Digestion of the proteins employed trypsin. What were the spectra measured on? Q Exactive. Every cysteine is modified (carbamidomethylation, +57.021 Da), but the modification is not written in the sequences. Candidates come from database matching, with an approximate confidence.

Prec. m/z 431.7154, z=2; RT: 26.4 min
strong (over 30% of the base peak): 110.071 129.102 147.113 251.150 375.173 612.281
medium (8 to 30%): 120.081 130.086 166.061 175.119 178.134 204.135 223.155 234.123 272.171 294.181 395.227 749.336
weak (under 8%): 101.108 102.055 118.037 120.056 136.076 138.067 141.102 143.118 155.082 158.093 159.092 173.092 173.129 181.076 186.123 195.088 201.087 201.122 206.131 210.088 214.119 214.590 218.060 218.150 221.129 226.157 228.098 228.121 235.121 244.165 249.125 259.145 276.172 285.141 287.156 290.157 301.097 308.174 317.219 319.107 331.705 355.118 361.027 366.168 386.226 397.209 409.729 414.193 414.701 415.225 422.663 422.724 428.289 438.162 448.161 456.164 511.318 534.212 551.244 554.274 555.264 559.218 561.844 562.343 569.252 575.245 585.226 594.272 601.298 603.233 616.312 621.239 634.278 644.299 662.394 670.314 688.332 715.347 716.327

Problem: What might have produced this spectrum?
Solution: LHGCTFK
ID confidence: 99%

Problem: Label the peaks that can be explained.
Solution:
147.11  y1 +K
294.18  y2 +F
395.23  y3 +T
555.26  y4 +C
612.28  y5 +G
749.34  y6 +H
375.17  y6^2
251.15  b2 +LH
308.17  b3 +G
569.25  b5 +CT
716.33  b6 +F
129.10  y1-H2O
130.09  y1-NH3
276.17  y2-H2O
594.27  y5-H2O
366.17  y6-H2O^2
290.16  b3-H2O
551.24  b5-H2O
223.16  a2
195.09  int(HG)
218.06  int(GC)
221.13  int(TF-CO)
249.13  int(TF)
301.10  int(GCT-H2O)
319.11  int(GCT)
355.12  int(HGC)
456.16  int(HGCT)
101.11  immonium K
110.07  immonium H
120.08  immonium F

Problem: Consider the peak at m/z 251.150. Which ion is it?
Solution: At m/z 251.150: b2, corresponding to the first 2 residues (LH), charge 1+.

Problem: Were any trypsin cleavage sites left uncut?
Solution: There are none.

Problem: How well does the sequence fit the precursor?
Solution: Using the theoretical m/z of 431.7156, one obtains an error of -0.5 ppm.

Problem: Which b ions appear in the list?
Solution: b2, b3, b5 and b6.